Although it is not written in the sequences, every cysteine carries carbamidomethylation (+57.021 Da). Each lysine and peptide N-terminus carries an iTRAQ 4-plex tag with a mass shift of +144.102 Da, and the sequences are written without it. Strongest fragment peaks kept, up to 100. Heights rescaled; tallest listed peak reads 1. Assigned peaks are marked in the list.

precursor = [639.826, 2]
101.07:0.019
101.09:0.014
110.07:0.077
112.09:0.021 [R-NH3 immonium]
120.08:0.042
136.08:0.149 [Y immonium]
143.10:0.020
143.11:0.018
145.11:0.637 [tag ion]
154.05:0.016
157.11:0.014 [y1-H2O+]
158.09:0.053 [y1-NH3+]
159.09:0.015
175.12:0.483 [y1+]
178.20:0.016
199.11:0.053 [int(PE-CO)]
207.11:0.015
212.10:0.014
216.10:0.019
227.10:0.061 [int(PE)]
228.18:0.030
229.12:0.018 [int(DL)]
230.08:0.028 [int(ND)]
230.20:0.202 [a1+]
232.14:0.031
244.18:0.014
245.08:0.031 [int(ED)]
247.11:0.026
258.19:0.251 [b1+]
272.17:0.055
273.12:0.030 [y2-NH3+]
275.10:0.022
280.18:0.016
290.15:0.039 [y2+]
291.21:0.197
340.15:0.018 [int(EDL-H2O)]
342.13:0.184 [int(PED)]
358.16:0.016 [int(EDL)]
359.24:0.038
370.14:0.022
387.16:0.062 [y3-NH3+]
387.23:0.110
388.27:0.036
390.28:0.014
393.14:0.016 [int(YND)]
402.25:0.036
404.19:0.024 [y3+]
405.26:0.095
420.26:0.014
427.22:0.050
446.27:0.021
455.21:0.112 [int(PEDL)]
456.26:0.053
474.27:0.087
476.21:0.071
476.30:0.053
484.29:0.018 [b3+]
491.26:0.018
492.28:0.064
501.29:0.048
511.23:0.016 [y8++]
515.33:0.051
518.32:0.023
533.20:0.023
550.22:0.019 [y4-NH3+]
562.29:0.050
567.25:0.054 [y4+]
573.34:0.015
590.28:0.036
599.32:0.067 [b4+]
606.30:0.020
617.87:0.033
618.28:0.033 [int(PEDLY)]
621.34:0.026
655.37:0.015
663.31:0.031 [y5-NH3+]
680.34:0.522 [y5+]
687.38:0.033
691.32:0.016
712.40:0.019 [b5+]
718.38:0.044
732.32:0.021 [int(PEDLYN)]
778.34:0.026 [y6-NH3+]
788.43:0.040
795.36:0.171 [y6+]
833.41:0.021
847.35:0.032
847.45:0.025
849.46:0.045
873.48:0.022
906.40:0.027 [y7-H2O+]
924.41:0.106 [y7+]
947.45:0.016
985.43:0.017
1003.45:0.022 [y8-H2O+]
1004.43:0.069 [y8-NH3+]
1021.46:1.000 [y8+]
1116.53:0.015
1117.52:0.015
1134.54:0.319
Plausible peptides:
1. LPEDLYNDR (confidence 0.99)
Molecular formula: C53[13C]3H87N14[15N]O19 | Theoretical neutral mass: 1277.6374 Da | Organism: Mus musculus | Neutral mass: 1277.637 Da | Residues whose order the peaks leave open: none

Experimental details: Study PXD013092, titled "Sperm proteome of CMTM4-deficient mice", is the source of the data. Origin (species): Mus musculus. Recorded for this sample: material: sperm; itraq mix: Cmtm4 knockout and wild type. Proteins were proteolysed with trypsin. Analysis was carried out on Q Exactive.